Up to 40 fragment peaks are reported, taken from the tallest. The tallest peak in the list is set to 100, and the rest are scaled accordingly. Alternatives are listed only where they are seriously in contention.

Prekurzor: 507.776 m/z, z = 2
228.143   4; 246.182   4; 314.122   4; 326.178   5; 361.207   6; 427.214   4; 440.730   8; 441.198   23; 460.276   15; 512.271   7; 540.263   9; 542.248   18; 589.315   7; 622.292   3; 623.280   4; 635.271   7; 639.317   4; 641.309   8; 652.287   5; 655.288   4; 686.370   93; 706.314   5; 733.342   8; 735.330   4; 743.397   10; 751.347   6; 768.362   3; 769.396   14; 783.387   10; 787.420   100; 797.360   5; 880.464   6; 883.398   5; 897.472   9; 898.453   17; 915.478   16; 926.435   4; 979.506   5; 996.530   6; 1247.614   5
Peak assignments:
787.420,y7+
686.370,y6+
441.198,int PEVD
898.453,y8-NH3+
915.478,y8+
460.276,y4+
897.472,y8-H2O+
540.263,int PEVDV
589.315,y5+
361.207,y3+
246.182,y2+
Proposed sequence: VQTPEVDVK (prob. 99%)
Mods: none
Formula: C44H75N11O16
Calculated mass: 1013.5393 Da
Explained intensity: 63%
Backbone bonds with an ion: 7 of 8
Species: Homo sapiens
Residues the ladder does not order: V8-K9

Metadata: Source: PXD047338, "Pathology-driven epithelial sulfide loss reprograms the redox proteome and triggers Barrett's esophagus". Sampled organism(s): Homo sapiens. Sample details: material: esophageal biopsy. The digesting enzyme was trypsin. Instrument used: timsTOF Pro 2.